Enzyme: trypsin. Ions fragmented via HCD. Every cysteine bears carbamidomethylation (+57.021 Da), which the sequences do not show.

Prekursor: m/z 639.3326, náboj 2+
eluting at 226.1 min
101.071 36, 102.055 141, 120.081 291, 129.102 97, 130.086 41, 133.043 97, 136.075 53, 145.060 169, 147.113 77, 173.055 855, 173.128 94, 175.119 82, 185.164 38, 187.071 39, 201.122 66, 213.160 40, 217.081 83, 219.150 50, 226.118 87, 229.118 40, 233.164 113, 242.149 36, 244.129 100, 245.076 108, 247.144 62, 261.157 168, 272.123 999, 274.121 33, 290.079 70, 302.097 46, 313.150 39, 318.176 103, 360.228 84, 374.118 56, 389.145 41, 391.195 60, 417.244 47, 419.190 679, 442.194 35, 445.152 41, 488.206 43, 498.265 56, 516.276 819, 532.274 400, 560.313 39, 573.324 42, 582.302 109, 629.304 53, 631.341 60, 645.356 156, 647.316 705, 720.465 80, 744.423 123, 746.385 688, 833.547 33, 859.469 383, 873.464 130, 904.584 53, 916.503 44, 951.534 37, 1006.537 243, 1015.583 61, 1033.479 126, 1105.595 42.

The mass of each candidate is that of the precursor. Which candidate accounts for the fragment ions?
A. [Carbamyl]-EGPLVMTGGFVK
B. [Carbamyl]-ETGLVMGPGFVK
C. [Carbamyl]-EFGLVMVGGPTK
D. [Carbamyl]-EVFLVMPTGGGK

[Carbamyl]-EVFLVMPTGGGK (D).

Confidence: 99%
Ion assignments: 102.055 imm. E | 120.081 imm. F | 129.102 y1-H2O | 130.086 y1-NH3 | 145.060 a1 | 147.113 y1 | 173.055 b1 | 185.164 internal LV-CO | 213.160 internal LV | 219.150 internal VF-CO | 244.129 a2 | 247.144 internal VF | 261.157 y3 | 272.123 b2 | 313.150 internal PTGG | 318.176 y4 | 360.228 internal VFL | 391.195 a3 | 419.190 b3 | 498.265 y6-H2O | 516.276 y6 | 532.274 b4 | 629.304 y7-H2O | 631.341 b5 | 647.316 y7 | 746.385 y8 | 859.469 y9 | 1006.537 y10 | 1105.595 y11